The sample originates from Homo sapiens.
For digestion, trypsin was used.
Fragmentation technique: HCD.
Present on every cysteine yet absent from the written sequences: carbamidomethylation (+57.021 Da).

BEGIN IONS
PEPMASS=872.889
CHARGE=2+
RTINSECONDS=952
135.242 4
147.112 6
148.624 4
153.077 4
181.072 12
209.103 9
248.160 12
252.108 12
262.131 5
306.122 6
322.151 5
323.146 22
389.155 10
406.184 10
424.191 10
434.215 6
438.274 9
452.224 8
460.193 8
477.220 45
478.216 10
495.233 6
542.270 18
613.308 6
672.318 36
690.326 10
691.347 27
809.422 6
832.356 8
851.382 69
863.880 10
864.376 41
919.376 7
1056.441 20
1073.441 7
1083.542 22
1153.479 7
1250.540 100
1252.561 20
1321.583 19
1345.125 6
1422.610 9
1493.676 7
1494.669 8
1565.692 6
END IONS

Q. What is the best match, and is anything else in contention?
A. (carb)-HAATAPPHSCPPDDTK
Match confidence: 99%

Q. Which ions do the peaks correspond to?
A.
y1 147.112
a1 153.077
b1 181.072
y2 248.160
b2 252.108
int. PHS 322.151
b3 323.146
b4-H2O 406.184
b4 424.191
y8^2 460.193
b5-H2O 477.220
y4 478.216
b5 495.233
y6 672.318
y7 832.356
p-H2O^2 863.880
p-NH3^2 864.376
y8 919.376
y9 1056.441
b10 1073.441
y10 1153.479
y11 1250.540
y12 1321.583
y13 1422.610
y14 1493.676
y14 M+1 1494.669

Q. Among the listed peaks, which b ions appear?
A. b1, b2, b3, b4, b5 and b10.